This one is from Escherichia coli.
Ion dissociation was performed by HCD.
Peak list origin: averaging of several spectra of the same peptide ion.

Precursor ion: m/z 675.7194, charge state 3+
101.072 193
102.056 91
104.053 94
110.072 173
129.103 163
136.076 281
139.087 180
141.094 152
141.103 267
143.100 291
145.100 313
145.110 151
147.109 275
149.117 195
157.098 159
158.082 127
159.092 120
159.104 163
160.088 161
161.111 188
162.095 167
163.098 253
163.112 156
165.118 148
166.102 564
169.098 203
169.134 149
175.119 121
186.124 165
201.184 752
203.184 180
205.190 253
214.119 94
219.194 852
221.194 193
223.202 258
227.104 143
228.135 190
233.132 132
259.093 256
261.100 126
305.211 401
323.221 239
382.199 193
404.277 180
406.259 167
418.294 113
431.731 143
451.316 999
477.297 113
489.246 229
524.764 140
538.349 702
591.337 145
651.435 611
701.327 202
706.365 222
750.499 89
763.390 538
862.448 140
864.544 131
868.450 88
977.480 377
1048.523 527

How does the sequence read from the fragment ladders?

Since the precursor at m/z 675.7194 has charge 3+, its neutral mass is 2024.136 Da.

y ladder, starting at 19.018 for water plus a proton, read from the C-terminus:
y1 451.316: +432.298 = K(+304.21)
y2 538.349: +87.033 = S
y3 651.435: +113.086 = L/I
y4 750.499: +99.064 = V
y5 864.544: +114.045 = N
Subtracting the last y ion from MH+: 1160.60 = an unread stretch

With a proton (1.007) as the starting point, the b ladder from the N-terminus reads:
b1 406.259: +405.252 = T with the terminal +304.21
b2 477.297: +71.038 = A
b3 591.337: +114.040 = N
b4 706.365: +115.028 = D
b5 763.390: +57.025 = G
b6 862.448: +99.058 = V
b7 977.480: +115.032 = D
b8 1048.523: +71.043 = A

Joining the ladders at b 1048.523 and y 864.544: 113.08 = L/I

The matched peptide is [+304.2054]-TANDGVDALNVLSK[+304.2054], calculated mass 2024.136 Da. The mass differences alone cannot distinguish L from I.

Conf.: almost certain
Labelled peaks: y1 451.316; y2 538.349; y3 651.435; y4 750.499; y5 864.544; b1 406.259; b2 477.297; b3 591.337; b4 706.365; b5 763.390; b6 862.448; b7 977.480; b8 1048.523; whole tag 305.211